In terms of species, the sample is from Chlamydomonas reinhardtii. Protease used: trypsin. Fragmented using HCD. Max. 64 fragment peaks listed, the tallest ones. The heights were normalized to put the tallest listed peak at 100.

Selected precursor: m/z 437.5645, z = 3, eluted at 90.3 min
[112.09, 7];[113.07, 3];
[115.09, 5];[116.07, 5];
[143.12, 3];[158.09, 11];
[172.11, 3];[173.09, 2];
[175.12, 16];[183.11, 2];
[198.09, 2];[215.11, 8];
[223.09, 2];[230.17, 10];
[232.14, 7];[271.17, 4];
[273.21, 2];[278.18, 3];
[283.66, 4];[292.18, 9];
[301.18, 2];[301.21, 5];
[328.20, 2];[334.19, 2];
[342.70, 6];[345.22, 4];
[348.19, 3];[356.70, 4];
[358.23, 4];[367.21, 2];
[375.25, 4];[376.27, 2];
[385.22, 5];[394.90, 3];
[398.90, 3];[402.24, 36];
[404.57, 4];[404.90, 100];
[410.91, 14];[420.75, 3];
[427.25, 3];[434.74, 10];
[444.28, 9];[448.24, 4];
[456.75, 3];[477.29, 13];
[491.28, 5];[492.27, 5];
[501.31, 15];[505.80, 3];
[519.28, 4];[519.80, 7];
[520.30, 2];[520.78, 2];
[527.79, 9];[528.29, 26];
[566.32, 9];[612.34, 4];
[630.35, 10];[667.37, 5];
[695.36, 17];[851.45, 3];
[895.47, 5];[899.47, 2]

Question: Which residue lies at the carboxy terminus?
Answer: R (arginine).

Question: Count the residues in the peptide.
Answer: 10 residues in total.

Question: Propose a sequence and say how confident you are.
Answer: [TMT6plex]-AGS[Phospho]REVGLGR (confident)

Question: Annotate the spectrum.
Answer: 175.12 = y1 +R, 232.14 = y2 +G, 345.22 = y3 +L, 402.24 = y4 +G, 501.31 = y5 +V, 630.35 = y6 +E, 301.21 = b1 +[TMT6plex]-A, 358.23 = b2 +G, 158.09 = y1-NH3, 215.11 = y2-NH3, 328.20 = y3-NH3, 385.22 = y4-NH3, 612.34 = y6-H2O, 456.75 = y9-H3PO4^2+, 427.25 = b3-H3PO4, 292.18 = b4-H3PO4^2+, 356.70 = b5-H3PO4^2+, 434.74 = b7-H3PO4^2+, 491.28 = b8-H3PO4^2+, 273.21 = a1, 404.90 = p-H3PO4^3+, 112.09 = imm R-NH3, 230.17 = cleaved tag

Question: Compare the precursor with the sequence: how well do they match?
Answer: Taking 437.5642 as the calculated m/z, the error equals +0.8 ppm.

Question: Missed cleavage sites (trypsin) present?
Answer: Yes, 1: after R4.

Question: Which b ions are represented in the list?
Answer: b1 and b2.

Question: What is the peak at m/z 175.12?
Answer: m/z 175.12 is assigned as y1, that is, the last residue (R), charge 1+.